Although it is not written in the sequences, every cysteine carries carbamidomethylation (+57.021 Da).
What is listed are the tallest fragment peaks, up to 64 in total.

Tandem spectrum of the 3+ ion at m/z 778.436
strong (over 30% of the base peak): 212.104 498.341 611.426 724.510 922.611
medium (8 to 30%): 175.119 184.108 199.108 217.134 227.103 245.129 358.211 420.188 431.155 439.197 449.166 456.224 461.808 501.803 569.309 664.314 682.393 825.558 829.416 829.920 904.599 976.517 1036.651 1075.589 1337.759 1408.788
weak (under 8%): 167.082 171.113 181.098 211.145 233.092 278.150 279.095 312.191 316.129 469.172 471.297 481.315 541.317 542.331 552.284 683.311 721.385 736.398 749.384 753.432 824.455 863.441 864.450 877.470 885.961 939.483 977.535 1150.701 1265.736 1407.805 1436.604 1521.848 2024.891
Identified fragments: y1+ = 175.119, y4+ = 498.341, y5+ = 611.426, y6+ = 724.510, y7+ = 825.558, y8+ = 922.611, y8++ = 461.808, y9+ = 1036.651, y10+ = 1150.701, y11+ = 1265.736, y13+ = 1407.805, y4-NH3+ = 481.315, y8-H2O+ = 904.599, b2-H2O+ = 227.103, b6-NH3+ = 683.311, int. TP-CO = 171.113, int. TP-H2O = 181.098, int. PN-CO = 184.108, int. TP = 199.108, int. LP = 211.145, int. PN = 212.104, int. PF-CO = 217.134, int. PF = 245.129, int. PTL = 312.191, int. PFL = 358.211, int. PNPF = 456.224, int. PFLL = 471.297, int. PFLLA = 542.331, int. PNPFL = 569.309, int. PNPFLL = 682.393
Leading candidate: [Acetyl]-TTPNPFLLAADNNPTLLPLLR 99%
Calculated monoisotopic mass: 2332.2791 Da
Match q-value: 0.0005
Order not shown by the fragments: T1-L8, P18-L20

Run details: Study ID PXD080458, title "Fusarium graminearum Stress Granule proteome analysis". The analysed material came from Fusarium graminearum. Recorded for this sample: extract: stress granule-enriched fraction. The protease here was trypsin. Which instrument? Q Exactive.